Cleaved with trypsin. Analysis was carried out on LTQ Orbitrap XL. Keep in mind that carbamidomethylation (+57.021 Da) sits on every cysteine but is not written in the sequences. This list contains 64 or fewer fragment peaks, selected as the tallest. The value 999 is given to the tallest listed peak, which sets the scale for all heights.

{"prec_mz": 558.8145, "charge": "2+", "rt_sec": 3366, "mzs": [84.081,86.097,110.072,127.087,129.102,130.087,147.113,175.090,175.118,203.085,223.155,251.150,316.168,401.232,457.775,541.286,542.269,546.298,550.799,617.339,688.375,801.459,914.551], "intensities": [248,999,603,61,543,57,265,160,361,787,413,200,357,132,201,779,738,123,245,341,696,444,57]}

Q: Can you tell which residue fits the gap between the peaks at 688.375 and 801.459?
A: Measured gap 113.084 versus residue mass 113.084: a match to leucine or isoleucine (L/I).

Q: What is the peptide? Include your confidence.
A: AMILAAGKGER (prob. 99%)

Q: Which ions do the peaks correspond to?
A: 84.081 [immonium K-NH3], 86.097 [immonium L/I], 175.090 [a2], 175.118 [y1], 203.085 [b2], 316.168 [b3], 401.232 [y8 2+], 457.775 [y9 2+], 546.298 [y5], 617.339 [y6], 688.375 [y7], 801.459 [y8], 914.551 [y9]